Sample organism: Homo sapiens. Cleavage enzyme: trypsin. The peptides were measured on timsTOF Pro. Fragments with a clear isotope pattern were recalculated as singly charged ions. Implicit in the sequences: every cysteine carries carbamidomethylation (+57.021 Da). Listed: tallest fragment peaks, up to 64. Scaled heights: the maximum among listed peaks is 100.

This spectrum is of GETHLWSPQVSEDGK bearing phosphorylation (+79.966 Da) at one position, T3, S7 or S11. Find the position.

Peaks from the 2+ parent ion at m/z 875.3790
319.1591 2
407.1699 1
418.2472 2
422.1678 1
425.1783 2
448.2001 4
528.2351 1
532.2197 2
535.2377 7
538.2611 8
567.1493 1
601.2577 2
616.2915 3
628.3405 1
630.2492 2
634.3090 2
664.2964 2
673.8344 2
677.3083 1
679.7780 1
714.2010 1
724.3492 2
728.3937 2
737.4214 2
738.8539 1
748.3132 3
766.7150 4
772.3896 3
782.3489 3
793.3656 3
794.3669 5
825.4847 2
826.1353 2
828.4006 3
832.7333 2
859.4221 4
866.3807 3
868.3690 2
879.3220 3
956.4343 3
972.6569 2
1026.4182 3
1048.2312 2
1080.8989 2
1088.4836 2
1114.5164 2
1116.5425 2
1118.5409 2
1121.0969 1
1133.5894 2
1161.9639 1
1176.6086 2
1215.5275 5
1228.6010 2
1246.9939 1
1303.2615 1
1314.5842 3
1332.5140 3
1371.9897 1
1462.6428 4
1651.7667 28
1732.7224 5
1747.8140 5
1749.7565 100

The signal assigned to b5 at 538.2611, y9 at 1026.4182 and y12 at 1462.6428 is compatible with S7 and not with T3. On the basis of y5 at 535.2377, y8 at 859.4221 and b10 at 1215.5275, the site that fits is S7, not S11. Answer: S7 (GETHLWS[+79.9663]PQVSEDGK).

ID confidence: 99%
Annotation:
y3	319.1591
b4-H2O	407.1699
b4	425.1783
y4	448.2001
y5	535.2377
b5	538.2611
y6-H2O	616.2915
y6	634.3090
b6	724.3492
y13²⁺	782.3489
b7-H3PO4	793.3656
y8	859.4221
prec-H2O²⁺	866.3807
y9	1026.4182
y10-H3PO4	1114.5164
b10	1215.5275
y12	1462.6428
prec	1749.7565